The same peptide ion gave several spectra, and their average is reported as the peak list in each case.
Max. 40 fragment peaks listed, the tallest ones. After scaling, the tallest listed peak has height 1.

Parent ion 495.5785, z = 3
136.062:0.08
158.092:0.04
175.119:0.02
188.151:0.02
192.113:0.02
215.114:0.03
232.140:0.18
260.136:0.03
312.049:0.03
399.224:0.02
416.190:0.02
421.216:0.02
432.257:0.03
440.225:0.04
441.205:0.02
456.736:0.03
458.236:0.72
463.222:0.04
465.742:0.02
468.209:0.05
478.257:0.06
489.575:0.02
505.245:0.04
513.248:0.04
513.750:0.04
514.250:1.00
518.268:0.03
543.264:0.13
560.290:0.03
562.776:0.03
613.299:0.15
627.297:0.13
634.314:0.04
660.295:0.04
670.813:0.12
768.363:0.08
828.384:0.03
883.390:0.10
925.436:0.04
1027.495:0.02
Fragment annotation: 175.119 is y1; 232.140 is y2; 458.236 is y4; 660.295 is y6; 828.384 is y8; 925.436 is y9; 463.222 is y9^2; 613.299 is y12^2; 260.136 is b1; 560.290 is b4; 456.736 is b8^2; 1027.495 is b9; 514.250 is b9^2; 562.776 is b10^2; 627.297 is b11^2; 158.092 is y1-17; 215.114 is y2-17; 440.225 is y4-18; 441.205 is y4-17; 543.264 is b4-17; 505.245 is b9-18^2; 489.575 is precursor-18^3; 468.209 is int(PPASD)
Rank 1: [iTRAQ4plex]-DSGRPPASDPEGR
Reliability: 99%
Mods: an iTRAQ 4-plex tag on the N-terminus
Molecular formula: C57[13C]3H97N20[15N]O23
Calculated monoisotopic mass: 1483.7137 Da
Order not shown by the fragments: S2-R4, P6-A7

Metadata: The sample comes from Plasmodium falciparum. Fragmentation | HCD.